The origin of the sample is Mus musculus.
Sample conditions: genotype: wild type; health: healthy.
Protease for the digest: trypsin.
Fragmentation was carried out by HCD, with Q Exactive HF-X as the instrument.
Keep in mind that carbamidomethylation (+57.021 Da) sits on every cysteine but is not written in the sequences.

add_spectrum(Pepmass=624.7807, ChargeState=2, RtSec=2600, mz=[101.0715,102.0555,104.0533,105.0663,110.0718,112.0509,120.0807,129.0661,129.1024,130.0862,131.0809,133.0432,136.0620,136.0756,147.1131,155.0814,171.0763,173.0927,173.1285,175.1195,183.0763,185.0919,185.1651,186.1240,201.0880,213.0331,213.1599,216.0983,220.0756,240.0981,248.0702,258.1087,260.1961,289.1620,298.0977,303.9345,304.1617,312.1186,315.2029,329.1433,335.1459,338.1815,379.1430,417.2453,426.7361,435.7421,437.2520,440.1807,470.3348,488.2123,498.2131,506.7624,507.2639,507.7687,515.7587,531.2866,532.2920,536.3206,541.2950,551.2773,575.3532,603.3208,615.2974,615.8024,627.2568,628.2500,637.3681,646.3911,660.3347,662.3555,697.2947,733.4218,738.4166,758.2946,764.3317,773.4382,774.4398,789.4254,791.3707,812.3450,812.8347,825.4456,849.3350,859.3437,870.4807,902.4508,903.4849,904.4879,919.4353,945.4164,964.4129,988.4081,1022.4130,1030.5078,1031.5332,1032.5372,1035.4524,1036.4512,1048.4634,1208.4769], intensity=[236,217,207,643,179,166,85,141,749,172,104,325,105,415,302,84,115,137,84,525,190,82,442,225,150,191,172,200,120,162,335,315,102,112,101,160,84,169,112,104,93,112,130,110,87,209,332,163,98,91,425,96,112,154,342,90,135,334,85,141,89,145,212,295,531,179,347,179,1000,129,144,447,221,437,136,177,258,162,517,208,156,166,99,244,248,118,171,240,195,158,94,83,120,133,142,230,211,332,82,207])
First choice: EAEQMGGELER
Estimated probability: 0.99
Mods: none | Formula: C49H81N15O21S | Mass error: +1.3 ppm | Intensity explained: 21% | Cleavages seen: 8 of 10 | Neutral mass: 1247.547 Da
Peak assignments:
660.3347 y6
175.1195 y1
791.3707 y7
101.0715 Imm-Q
102.0555 a1
104.0533 Imm-M
919.4353 y8
183.0763 b2-H2O
628.2500 b6-H2O
312.1186 b3-H2O
440.1807 b4-H2O
945.4164 b9
201.0880 b2
603.3208 y5
173.0927 a2
417.2453 y3
304.1617 y2
1048.4634 y9
Likely co-fragmented peptide: SCTEGKGEYTMEYCR (3+, m/z 624.25): b2 248.0702, y3 498.2131, y4 627.2568, y5 758.2946, y6 859.3437, y7 1022.4130, y9 1208.4769